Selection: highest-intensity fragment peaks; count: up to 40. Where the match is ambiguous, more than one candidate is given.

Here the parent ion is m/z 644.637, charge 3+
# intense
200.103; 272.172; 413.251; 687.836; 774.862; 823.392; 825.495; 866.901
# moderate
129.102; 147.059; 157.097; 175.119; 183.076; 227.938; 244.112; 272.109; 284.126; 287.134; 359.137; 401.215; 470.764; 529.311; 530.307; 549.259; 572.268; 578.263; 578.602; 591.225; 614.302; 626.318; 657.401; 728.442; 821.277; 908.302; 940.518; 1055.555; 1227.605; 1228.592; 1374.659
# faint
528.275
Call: AQSPC[Propionamide]FGDDDPAKKEPR (strong)
Mods: propionamide on C5; Molecular formula: C81H126N24O29S; Matched intensity: 78%; Bonds covered: 14 of 16; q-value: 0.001; Neutral mass: 1930.889 Da
Identified fragments: 175.119 [y1], 183.076 [b2-NH3], 200.103 [b2], 272.172 [y2], 284.126 [int. DPA], 287.134 [b3], 359.137 [int. SPC[Propionamide]], 401.215 [y3], 413.251 [y7++], 470.764 [y8++], 528.275 [y9++], 529.311 [y4], 549.259 [y14+++], 591.225 [int. PC[Propionamide]FGD], 614.302 [y11++], 657.401 [y5], 687.836 [y12++], 728.442 [y6], 774.862 [y13++], 823.392 [y14++], 825.495 [y7], 866.901 [y15++], 940.518 [y8], 1055.555 [y9], 1227.605 [y11], 1374.659 [y12]

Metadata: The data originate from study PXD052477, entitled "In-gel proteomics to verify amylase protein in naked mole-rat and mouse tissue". Organisms in this study: Mus musculus and Heterocephalus glaber. Experimental condition: extract: in-gel tryptic digest. The peptides result from digestion with trypsin. Recorded with HCD fragmentation (instrument: Orbitrap Exploris 480).